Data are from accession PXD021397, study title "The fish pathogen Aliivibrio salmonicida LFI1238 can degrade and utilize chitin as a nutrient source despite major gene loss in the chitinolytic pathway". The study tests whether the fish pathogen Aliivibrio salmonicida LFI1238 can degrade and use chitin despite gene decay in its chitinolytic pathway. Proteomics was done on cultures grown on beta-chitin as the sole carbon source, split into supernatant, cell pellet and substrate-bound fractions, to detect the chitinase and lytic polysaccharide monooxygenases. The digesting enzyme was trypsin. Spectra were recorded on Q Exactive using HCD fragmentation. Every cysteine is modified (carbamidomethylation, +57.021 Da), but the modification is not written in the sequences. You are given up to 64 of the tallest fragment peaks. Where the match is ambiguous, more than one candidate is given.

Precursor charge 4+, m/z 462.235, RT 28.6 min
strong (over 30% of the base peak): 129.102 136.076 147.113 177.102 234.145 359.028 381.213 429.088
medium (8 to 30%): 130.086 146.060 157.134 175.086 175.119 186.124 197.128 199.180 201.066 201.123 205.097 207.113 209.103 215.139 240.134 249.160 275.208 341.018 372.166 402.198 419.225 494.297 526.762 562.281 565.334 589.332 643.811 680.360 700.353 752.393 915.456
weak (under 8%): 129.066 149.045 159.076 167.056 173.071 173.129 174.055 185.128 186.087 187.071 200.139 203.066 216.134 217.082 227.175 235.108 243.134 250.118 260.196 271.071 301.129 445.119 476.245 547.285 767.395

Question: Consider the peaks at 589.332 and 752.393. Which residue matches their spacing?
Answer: The gap equals 163.061 and corresponds to tyrosine (Y), which has a residue mass of 163.063.

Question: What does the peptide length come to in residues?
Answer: It contains 15 residues.

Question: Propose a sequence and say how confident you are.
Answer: GFELLYAHYYGQEKK
Confidence in the match: confident, 99%

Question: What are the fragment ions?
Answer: 129.102 -> y1-H2O, 130.086 -> y1-NH3, 136.076 -> imm. Y, 147.113 -> y1, 177.102 -> a2, 205.097 -> b2, 275.208 -> y2, 372.166 -> int(YAH), 526.762 -> y8 2+, 562.281 -> y9 2+, 589.332 -> y5, 643.811 -> y10 2+, 700.353 -> y11 2+, 752.393 -> y6, 915.456 -> y7

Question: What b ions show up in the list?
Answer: b2.

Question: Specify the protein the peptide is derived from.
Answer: N-acetyl-D-glucosamine kinase (nagK, B6EKQ4), residues 193 to 207.

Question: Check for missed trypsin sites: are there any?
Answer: The number of missed sites is 1: after K14.